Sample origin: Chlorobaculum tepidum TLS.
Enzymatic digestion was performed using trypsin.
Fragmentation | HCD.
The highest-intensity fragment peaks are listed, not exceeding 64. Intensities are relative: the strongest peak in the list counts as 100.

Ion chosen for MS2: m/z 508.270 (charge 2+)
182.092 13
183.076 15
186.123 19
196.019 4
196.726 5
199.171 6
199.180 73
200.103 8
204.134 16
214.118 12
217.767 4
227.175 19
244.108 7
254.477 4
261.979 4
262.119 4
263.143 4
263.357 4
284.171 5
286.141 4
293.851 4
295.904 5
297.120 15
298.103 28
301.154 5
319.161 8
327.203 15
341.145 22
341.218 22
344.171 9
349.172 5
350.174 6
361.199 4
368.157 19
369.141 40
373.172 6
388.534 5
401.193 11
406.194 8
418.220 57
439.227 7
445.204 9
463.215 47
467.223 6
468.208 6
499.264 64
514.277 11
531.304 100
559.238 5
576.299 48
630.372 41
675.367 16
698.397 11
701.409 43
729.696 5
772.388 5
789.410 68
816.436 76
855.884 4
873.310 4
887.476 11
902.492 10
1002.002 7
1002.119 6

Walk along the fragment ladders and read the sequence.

The precursor is at m/z 508.270, its charge is 2+, and its neutral mass is 1014.525 Da.

y ions: C-terminus first, starting mass water plus a proton (19.018):
y2 361.199: +342.181 = possibly R + W
y3 418.220: +57.021 = G
y4 531.304: +113.084 = L/I
y5 630.372: +99.068 = V
y6 701.409: +71.037 = A
y7 816.436: +115.027 = D
y8 887.476: +71.040 = A
Between the last y ion and the whole peptide (MH+): 128.06 = Q

Putting the steps together: QADAVLG<gap 342.181>. This is not a full sequence. Read L as L or I.

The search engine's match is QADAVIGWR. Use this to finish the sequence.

Gap 342.181 -> WR (342.180)
Whole peptide: calculated 1014.525 Da, measured 1014.525.

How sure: 0.99
Explained peaks: y2 +WR 361.199; y3 +G 418.220; y4 +I 531.304; y5 +V 630.372; y6 +A 701.409; y7 +D 816.436; y8 +A 887.476; b2 +QA 200.103; y2-17 344.171; y3-17 401.193; y4-17 514.277; b2-18 182.092; b2-17 183.076; b3-18 297.120; b3-17 298.103; b4-18 368.157; b4-17 369.141; b5-18 467.223; b5-17 468.208; precursor-18^2+ 499.264; internal-GW 244.108; internal-DAV 286.141; internal-AVIG 341.218